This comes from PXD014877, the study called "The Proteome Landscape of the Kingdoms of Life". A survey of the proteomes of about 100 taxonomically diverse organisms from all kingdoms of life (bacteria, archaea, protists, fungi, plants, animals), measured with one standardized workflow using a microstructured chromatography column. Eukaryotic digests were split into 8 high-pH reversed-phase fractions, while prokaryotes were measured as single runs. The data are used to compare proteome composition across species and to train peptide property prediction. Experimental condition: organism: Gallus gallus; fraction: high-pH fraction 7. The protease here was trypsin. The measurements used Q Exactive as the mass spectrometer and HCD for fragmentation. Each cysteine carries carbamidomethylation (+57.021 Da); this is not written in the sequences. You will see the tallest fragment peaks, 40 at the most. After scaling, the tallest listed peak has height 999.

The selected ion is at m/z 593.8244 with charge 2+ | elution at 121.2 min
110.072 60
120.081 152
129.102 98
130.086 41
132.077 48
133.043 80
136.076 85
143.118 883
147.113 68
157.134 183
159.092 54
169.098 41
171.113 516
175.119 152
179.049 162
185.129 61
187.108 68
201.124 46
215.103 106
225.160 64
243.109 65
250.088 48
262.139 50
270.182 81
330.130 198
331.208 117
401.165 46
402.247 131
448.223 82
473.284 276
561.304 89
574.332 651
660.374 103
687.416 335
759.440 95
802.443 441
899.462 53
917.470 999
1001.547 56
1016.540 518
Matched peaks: 175.12 y1 +R, 331.21 y3 +GV, 402.25 y4 +A, 473.28 y5 +A, 574.33 y6 +T, 687.42 y7 +L, 802.44 y8 +D, 917.47 y9 +D, 1016.54 y10 +V, 171.11 b2 +GI, 270.18 b3 +V, 899.46 y9-H2O, 143.12 a2, 187.11 VD-CO internal, 215.10 VD internal, 330.13 VDD internal
Best hit: GIVDDLTAAGVR
Conf.: 0.99
Mods: none
Elemental formula: C50H87N15O18
Precursor error: -0.9 ppm
Bond coverage: 9 of 11
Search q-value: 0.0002
Precursor neutral mass: 1185.634 Da